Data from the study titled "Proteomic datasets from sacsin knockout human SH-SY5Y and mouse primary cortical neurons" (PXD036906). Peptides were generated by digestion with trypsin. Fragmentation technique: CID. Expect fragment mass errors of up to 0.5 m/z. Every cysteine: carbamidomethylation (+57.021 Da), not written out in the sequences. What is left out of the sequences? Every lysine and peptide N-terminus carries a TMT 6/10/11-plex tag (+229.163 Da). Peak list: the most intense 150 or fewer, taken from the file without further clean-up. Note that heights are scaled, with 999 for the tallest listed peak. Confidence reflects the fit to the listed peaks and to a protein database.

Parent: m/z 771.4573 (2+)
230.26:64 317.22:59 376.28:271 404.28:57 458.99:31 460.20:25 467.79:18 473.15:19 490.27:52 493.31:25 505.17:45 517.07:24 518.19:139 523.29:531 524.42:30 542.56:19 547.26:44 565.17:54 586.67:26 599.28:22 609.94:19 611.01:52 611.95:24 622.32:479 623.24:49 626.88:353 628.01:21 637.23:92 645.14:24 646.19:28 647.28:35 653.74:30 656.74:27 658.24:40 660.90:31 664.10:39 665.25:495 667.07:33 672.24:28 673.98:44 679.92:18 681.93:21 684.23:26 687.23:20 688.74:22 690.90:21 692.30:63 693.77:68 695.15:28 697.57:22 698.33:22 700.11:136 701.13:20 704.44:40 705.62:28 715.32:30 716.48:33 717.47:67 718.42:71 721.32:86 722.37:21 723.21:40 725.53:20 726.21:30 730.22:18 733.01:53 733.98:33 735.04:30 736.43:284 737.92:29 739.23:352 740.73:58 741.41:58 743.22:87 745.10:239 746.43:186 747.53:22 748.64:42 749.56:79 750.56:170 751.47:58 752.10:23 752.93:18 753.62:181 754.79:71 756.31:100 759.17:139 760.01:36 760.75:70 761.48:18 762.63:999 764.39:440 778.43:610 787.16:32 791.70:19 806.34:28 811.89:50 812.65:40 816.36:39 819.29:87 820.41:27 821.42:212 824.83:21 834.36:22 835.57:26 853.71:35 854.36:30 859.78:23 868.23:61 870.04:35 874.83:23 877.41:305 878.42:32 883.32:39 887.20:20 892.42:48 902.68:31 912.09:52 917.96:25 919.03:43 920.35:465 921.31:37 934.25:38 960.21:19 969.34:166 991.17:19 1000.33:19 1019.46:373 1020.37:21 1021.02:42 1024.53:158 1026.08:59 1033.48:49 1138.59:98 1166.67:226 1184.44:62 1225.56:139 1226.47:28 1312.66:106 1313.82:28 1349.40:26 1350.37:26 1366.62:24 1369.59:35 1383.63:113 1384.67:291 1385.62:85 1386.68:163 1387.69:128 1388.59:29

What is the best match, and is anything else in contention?
SSNFVGVVFK
Match confidence: firm, 99%

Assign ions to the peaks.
[(317.22, "b1"), (376.28, "y1"), (404.28, "b2"), (490.27, "a3"), (518.19, "b3"), (523.29, "y2"), (524.42, "y2 M+1"), (622.32, "y3"), (623.24, "y3 M+1"), (637.23, "a4"), (647.28, "b4-H2O"), (665.25, "b4"), (721.32, "y4"), (722.37, "y4 M+1"), (736.43, "a5"), (746.43, "b5-H2O"), (747.53, "b5-H2O M+1"), (762.63, "precursor-H2O^2"), (764.39, "b5"), (778.43, "y5"), (821.42, "b6"), (877.41, "y6"), (878.42, "y6 M+1"), (920.35, "b7"), (921.31, "b7 M+1"), (1019.46, "b8"), (1020.37, "b8 M+1"), (1024.53, "y7"), (1138.59, "y8"), (1166.67, "b9"), (1225.56, "y9"), (1226.47, "y9 M+1")]

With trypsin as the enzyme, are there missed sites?
None were missed.